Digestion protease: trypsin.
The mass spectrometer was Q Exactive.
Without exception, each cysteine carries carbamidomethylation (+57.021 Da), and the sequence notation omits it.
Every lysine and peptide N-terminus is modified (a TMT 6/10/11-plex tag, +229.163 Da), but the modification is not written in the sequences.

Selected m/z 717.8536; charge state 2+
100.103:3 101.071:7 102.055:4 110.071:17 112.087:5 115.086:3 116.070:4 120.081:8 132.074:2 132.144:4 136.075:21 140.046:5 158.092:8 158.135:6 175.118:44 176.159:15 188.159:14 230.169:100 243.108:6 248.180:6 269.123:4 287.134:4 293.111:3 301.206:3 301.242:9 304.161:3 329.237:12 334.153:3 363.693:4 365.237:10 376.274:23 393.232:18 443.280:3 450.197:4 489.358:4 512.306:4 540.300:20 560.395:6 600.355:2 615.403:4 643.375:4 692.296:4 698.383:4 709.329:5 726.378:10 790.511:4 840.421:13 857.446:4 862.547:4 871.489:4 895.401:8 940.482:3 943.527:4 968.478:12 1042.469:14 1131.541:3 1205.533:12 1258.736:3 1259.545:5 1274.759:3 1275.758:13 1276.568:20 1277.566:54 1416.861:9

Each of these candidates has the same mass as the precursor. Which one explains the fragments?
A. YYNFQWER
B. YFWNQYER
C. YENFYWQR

(B)
Number of matched b and y ions: 5 for A, 11 for B and 3 for C.

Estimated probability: 99%
Peak annotations: 230.169: cleaved tag, 175.118: y1, 136.075: immonium Y, 540.300: b2, 393.232: b1, 1042.469: y7, 840.421: b4, 968.478: b5, 726.378: b3, 365.237: a1, 895.401: y6, 120.081: immonium F, 158.092: y1-NH3, 101.071: immonium Q, 709.329: y5, 112.087: immonium R-NH3, 287.134: y2-NH3, 512.306: a2, 102.055: immonium E, 698.383: a3, 450.197: y3-NH3, 692.296: y5-NH3, 1131.541: b6, 940.482: a5, 304.161: y2